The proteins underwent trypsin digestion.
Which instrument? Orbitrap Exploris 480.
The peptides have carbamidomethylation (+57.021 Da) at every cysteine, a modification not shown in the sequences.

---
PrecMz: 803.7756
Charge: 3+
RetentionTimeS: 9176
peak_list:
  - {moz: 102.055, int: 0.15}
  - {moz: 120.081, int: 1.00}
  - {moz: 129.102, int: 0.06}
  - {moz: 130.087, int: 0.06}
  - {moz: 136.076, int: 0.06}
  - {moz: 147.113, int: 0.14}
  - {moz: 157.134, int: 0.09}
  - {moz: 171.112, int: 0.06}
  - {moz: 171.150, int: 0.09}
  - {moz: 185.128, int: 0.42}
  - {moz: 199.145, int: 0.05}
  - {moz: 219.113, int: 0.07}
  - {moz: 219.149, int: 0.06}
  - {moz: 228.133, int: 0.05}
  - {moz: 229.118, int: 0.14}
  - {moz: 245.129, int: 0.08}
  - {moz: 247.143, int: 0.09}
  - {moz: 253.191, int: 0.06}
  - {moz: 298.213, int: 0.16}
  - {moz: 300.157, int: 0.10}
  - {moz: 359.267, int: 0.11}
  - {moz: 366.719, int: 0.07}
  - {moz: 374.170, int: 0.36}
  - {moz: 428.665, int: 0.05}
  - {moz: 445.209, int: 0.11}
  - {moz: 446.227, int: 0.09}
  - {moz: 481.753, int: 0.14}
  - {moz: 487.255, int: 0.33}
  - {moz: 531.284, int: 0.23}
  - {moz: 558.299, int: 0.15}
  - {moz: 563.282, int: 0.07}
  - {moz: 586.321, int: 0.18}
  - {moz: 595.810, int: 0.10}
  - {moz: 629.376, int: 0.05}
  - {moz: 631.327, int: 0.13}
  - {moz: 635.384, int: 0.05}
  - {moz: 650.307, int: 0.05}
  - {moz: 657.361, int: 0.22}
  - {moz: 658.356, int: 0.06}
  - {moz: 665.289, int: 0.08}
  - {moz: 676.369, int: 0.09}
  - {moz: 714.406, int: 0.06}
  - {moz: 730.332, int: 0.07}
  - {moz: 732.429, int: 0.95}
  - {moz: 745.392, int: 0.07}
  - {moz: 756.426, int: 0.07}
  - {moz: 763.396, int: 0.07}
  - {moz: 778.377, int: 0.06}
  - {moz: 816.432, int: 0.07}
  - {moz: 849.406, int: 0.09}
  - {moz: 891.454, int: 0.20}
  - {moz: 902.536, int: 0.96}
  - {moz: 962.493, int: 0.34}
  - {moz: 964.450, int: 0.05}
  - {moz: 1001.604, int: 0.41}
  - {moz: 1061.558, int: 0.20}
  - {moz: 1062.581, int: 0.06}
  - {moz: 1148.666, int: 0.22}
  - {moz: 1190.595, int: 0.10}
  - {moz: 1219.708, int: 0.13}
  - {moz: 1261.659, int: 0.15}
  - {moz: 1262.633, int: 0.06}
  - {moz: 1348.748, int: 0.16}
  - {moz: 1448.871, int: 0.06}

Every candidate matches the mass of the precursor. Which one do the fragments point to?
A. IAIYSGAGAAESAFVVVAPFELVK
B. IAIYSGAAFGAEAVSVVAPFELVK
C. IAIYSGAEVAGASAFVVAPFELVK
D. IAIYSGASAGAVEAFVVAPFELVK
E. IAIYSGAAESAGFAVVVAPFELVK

The answer is IAIYSGASAGAVEAFVVAPFELVK, option D. For the b and y ions, the match counts are 10 for A, 10 for B, 14 for C, 19 for D and 10 for E.

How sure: 0.99
Peaks accounted for: 102.055 = immonium E; 120.081 = immonium F; 129.102 = y1-H2O; 130.087 = y1-NH3; 136.076 = immonium Y; 147.113 = y1; 157.134 = a2; 171.112 = int(AV); 171.150 = int(VV-CO); 185.128 = b2; 199.145 = int(VV); 219.113 = int(AF); 219.149 = int(FV-CO); 228.133 = int(GAV); 229.118 = int(VE); 245.129 = int(PF); 247.143 = int(FV); 298.213 = b3; 300.157 = int(AVE); 359.267 = y3; 366.719 = y6^2; 374.170 = int(PFE); 445.209 = int(APFE); 487.255 = int(PFEL); 586.321 = int(PFELV); 635.384 = y5; 658.356 = b7-H2O; 676.369 = b7; 714.406 = y6-H2O; 732.429 = y6; 745.392 = b8-H2O; 763.396 = b8; 816.432 = b9-H2O; 891.454 = b10; 902.536 = y8; 962.493 = b11; 1001.604 = y9; 1061.558 = b12; 1148.666 = y10; 1190.595 = b13; 1219.708 = y11; 1261.659 = b14; 1348.748 = y12